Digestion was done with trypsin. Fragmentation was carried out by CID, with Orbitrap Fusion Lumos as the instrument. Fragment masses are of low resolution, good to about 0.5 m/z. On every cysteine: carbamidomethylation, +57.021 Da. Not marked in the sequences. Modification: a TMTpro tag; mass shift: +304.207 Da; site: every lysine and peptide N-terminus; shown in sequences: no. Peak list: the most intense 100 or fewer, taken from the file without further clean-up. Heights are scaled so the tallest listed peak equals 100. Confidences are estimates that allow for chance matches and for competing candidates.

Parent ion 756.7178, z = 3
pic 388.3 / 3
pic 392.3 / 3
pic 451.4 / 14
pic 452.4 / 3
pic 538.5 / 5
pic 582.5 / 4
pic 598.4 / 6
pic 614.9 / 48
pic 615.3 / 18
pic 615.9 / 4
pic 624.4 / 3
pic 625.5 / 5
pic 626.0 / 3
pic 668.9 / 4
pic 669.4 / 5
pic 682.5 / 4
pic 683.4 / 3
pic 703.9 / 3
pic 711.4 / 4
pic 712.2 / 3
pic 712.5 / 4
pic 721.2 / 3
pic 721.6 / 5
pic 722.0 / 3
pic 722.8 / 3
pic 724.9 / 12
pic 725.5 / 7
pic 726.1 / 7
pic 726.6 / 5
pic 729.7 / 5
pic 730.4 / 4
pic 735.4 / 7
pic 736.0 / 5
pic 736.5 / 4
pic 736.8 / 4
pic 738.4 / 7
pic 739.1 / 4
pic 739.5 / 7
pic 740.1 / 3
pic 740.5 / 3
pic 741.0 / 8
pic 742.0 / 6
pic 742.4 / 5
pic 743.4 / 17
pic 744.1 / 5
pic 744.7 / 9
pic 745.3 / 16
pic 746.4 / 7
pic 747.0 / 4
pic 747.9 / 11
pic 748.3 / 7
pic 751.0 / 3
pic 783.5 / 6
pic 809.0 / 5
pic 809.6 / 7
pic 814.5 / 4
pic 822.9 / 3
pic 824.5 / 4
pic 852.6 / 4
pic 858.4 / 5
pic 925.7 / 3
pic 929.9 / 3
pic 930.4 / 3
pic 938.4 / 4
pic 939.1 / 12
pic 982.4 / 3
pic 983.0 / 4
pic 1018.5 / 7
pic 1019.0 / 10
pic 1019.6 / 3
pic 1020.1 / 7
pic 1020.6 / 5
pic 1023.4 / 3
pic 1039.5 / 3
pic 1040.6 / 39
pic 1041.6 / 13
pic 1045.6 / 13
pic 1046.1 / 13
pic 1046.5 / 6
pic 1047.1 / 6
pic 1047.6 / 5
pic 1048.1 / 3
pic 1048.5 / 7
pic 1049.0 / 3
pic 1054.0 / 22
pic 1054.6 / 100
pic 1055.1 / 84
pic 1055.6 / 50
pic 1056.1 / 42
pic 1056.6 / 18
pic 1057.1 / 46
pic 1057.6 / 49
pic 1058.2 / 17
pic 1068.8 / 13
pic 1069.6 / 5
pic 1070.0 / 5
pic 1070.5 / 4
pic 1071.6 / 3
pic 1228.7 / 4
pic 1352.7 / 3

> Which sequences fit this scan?
1) STMSITDCRETGSSK	0.99

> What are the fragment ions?
451.4  y1
452.4  y1 M+1
538.5  y2
614.9  y8 2+
624.4  b3
625.5  y3
682.5  y4
711.4  b4
743.4  b10 2+
783.5  y5
824.5  b5
939.1  y14 2+
1040.6  b7
1041.6  b7 M+1
1068.8  y7
1228.7  y8

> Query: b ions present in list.
b3, b4, b5, b7 and b10.

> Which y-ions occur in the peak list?
y1, y2, y3, y4, y5, y7, y8 and y14.

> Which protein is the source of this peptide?
Ribonuclease pancreatic (RNASE1, P61823, Bos taurus), residues 103 to 117.

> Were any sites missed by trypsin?
The number of missed sites is 1: after R9.